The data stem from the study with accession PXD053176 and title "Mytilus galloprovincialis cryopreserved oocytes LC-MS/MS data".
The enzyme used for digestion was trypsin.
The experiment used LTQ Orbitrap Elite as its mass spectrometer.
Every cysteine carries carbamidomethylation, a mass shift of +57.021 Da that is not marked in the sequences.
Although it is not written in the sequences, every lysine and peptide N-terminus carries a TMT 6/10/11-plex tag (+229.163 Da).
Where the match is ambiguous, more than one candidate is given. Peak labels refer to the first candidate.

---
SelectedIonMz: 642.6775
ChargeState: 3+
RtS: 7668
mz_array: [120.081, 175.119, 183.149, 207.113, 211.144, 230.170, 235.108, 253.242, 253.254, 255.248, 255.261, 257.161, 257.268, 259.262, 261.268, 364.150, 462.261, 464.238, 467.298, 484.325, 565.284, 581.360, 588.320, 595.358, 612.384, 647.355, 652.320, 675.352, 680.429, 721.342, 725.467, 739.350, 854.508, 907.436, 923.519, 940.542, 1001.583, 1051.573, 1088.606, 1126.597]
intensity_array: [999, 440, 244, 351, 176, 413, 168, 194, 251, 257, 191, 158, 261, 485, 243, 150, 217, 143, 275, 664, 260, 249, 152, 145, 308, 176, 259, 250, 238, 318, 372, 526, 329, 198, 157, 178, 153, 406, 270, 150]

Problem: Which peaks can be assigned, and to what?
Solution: imm(F) (120.081), y1 (175.119), int. PI-CO (183.149), int. SF-CO (207.113), int. PI (211.144), cleaved tag (230.170), int. SF (235.108), y2-NH3 (257.161), int. SFE (364.150), b2 (464.238), y4-NH3 (467.298), y4 (484.325), b3 (565.284), b4-CH4SO (588.320), y5-NH3 (595.358), y5 (612.384), b4 (652.320), b5-CH4SO (675.352), b5-H2O (721.342), y6 (725.467), b5 (739.350), y7 (854.508), b7-H2O (907.436), y8 (1001.583), y9 (1088.606)

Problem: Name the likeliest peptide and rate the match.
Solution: SM(ox)TSSVSFELQPIVR
Match confidence: 0.99

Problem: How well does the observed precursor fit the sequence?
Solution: Against the calculated m/z of 642.6783, the error is -1.3 ppm.

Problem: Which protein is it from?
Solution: Vitellinogen open beta-sheet domain-containing protein (MGAL_10B011716, A0A8B6HL13), residues 1237 to 1251 (other genes whose proteins hold it: 1).